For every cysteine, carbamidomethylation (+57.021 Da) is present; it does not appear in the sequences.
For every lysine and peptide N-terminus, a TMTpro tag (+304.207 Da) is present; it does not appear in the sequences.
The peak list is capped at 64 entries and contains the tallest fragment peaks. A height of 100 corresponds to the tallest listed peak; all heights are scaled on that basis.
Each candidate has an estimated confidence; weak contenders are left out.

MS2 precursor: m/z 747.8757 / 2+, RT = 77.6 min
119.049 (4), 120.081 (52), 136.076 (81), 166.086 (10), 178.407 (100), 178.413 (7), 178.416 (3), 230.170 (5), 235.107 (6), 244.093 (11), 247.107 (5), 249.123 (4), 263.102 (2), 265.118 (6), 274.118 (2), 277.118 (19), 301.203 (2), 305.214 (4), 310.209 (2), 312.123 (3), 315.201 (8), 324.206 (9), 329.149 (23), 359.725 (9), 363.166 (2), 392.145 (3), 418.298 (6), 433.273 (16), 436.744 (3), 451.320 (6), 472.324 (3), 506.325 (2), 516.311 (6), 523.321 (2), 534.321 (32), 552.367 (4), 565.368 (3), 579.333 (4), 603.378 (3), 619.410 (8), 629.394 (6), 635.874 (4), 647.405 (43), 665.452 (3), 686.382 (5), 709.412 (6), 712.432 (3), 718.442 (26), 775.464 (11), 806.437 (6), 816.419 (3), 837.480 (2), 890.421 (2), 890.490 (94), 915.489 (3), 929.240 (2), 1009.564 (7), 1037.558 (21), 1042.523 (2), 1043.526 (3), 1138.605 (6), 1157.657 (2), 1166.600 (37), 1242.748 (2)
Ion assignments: 166.086 (y1); 329.149 (y2); 433.273 (b1); 534.321 (b2); 647.405 (b3); 718.442 (b4); 775.464 (b5); 890.490 (b6); 1037.558 (b7); 1166.600 (b8); 516.311 (b2-H2O); 629.394 (b3-H2O); 506.325 (a2); 619.410 (a3); 1009.564 (a7); 1138.605 (a8); 235.107 (int(DF-CO)); 244.093 (int(AGD)); 249.123 (int(FE-CO)); 263.102 (int(DF)); 277.118 (int(FE)); 392.145 (int(DFE)); 120.081 (imm. F); 136.076 (imm. Y); 305.214 (intact tag)
Candidate sequences:
1) QTIAGDFEYF - 0.99
Modifications: only the fixed ones | Bonds covered: 9 of 9 | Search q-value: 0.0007 | Species: Homo sapiens | Cleavage: one end was not made by the enzyme

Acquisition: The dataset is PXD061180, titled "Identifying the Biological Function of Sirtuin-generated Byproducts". The sample was prepared from Homo sapiens. Conditions of this sample: strain: HCT116; material: cell lysate; extract: soluble fraction after 48-58 °C heat gradient; multiplexed treatments: water control, O-acetyl-ADP-ribose, ADP-ribose, nicotinamide, NAD, AMP (1 mM each). For digestion, trypsin was used. Note that the data were acquired on Orbitrap Fusion Lumos with HCD fragmentation.